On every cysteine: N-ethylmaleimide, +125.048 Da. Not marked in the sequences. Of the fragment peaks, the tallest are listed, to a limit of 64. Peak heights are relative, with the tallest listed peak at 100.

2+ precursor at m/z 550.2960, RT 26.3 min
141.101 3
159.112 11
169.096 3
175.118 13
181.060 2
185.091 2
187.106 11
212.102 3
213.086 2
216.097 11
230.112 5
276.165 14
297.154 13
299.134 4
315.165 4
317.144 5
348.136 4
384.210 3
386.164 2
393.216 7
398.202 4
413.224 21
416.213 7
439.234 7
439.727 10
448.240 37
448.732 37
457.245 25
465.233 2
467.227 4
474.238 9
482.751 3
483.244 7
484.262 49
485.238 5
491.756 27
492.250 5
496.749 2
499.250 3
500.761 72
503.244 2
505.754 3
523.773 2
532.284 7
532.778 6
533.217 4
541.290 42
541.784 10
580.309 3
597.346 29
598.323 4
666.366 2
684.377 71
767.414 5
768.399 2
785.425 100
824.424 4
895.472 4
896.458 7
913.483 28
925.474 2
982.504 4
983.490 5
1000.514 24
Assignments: y1 (175.118), y2 (276.165), y3 (413.224), y4 (484.262), y5 (597.346), y6 (684.377), y7 (785.425), y7^2+ (393.216), y8 (913.483), y8^2+ (457.245), y9 (1000.514), y9^2+ (500.761), b2 (187.106), b3 (315.165), b4 (416.213), b5 (503.244), b8 (824.424), b9 (925.474), y6-H2O (666.366), y7-H2O (767.414), y7-NH3 (768.399), y7-H2O^2+ (384.210), y8-H2O (895.472), y8-NH3 (896.458), y8-H2O^2+ (448.240), y8-NH3^2+ (448.732), y9-H2O (982.504), y9-NH3 (983.490), y9-H2O^2+ (491.756), y9-NH3^2+ (492.250), b2-H2O (169.096), b3-H2O (297.154), b4-H2O (398.202), b5-H2O (485.238), b6-H2O (598.323), a2 (159.112), precursor-H2O^2+ (541.290), precursor-NH3^2+ (541.784), int QT-H2O (212.102), int SQ (216.097), int QT (230.112), int SQT-H2O (299.134), int SQT (317.144)
Call: VSQTSIAHTR, 99%
Mods: none | Theoretical neutral mass: 1098.5782 Da | Matched intensity: 90% | Measured neutral mass: 1098.577 Da | Peptide ends: one end was not made by the enzyme

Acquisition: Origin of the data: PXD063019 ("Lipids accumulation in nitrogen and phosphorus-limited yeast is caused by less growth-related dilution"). Species listed for the study: Yarrowia lipolytica and Rhodotorula toruloides. Recorded for this sample: strain: IFO0880; material: cells; method: label-free data-dependent acquisition, Orbitrap Fusion Lumos. Enzymatic digestion was performed using trypsin. Fragmented using HCD.